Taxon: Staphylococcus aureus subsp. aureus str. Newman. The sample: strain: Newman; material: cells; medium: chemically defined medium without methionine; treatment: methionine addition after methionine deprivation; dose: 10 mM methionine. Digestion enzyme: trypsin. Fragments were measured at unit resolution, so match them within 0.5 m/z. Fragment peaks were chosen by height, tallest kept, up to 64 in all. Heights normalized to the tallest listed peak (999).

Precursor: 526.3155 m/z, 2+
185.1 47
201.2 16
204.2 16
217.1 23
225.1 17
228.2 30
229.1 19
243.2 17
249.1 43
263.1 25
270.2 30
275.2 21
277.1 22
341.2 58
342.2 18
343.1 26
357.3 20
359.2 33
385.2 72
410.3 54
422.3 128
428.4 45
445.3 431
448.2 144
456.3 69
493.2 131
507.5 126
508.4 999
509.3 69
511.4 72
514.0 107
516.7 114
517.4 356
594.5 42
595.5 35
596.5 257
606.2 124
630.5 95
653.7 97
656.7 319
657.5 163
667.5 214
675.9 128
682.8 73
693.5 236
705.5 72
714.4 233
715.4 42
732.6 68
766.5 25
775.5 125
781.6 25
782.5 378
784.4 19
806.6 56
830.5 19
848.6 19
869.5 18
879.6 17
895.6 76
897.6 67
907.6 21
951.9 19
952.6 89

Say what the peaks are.
y6 (596.5), y7 +A (667.5), y8 +D (782.5), y9 +I (895.6), y9++ (448.2), y10 +G (952.6), b3 +VGI (270.2), b4 +D (385.2), b5 +A (456.3), b10 (897.6), b9-H2O (766.5), b10-H2O (879.6), a4 (357.3), a5 (428.4), prec-H2O++ (517.4)

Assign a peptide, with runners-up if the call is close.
{"VGIDAGGTLIK[Label:13C(6)15N(2)]": "99%"}

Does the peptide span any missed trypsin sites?
Count: 0.